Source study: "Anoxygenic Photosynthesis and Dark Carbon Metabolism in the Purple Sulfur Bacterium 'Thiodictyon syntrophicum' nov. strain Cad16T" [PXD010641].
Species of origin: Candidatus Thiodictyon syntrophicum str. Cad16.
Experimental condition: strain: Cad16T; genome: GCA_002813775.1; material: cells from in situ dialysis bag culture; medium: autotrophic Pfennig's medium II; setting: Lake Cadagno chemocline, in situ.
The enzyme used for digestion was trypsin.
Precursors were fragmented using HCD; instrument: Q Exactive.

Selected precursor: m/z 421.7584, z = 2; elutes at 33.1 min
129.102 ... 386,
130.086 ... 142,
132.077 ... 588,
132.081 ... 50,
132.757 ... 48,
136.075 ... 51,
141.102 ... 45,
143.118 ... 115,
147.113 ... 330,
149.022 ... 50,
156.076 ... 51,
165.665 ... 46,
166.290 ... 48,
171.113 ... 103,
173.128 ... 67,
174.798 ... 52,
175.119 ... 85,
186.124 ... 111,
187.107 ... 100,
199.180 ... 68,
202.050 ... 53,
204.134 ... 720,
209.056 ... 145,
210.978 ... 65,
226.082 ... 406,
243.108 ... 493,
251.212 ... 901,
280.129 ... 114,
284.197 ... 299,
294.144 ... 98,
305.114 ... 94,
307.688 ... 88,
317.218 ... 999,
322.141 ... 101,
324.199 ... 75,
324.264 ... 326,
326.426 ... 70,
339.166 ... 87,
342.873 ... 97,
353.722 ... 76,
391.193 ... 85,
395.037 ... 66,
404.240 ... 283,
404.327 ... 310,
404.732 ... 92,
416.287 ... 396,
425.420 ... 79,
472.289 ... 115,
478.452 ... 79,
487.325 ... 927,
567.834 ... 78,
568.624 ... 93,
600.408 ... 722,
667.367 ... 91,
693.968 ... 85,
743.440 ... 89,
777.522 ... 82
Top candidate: NQLAVLGK - 99%
PTMs: none | Precursor mass error: +0.1 ppm | Intensity explained: 55% | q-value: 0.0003 | Measured neutral mass: 841.502 Da | Order not shown by the fragments: N1-Q2
Interpreted peaks:
m/z 317.218: y3
m/z 487.325: y5
m/z 600.408: y6
m/z 204.134: y2
m/z 243.108: b2
m/z 226.082: b2-NH3
m/z 416.287: y4
m/z 129.102: y1-H2O
m/z 147.113: y1
m/z 284.197: internal LAV
m/z 130.086: y1-NH3
m/z 143.118: internal AV-CO
m/z 186.124: y2-H2O
m/z 171.113: internal AV
m/z 187.107: y2-NH3
m/z 339.166: b3-NH3